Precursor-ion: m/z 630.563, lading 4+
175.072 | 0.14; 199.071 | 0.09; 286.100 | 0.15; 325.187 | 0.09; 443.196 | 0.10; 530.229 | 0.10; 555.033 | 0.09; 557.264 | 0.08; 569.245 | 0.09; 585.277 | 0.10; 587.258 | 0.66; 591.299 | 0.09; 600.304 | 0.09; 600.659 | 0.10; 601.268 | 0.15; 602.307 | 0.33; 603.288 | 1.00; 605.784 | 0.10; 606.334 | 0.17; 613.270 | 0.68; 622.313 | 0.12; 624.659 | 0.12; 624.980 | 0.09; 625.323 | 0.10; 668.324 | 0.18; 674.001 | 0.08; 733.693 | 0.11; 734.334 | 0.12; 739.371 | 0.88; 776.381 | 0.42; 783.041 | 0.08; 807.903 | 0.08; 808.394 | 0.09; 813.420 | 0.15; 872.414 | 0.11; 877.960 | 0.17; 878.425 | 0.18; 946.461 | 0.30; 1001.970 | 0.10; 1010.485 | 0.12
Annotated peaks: 602.307 y5, 813.420 y14²⁺, 877.960 y15²⁺ +E, 946.461 y16²⁺ +H, 1010.485 y17²⁺ +Q, 674.001 y17³⁺, 739.371 y19³⁺ +PV, 175.072 b2 +SS, 585.277 y5-NH3, 1001.970 y17-NH3²⁺, 286.100 b3-H2O, 325.187 internal PVQ
Leading candidate: SSEPVQHEESIRKPSPEPRAQM (confidence 90%)
Chemical formula: C105H171N33O37S; Calculated mass: 2518.2234 Da; Backbone bonds with an ion: 7 of 21; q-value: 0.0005; From protein: Tight junction protein 2 (TJP2, Q9UDY2); Residues: 952-973

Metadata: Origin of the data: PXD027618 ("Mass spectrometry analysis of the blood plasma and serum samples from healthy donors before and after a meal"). Biological source: Homo sapiens. Protease treatment was omitted before the peptides were measured. What were the spectra measured on? Q Exactive HF.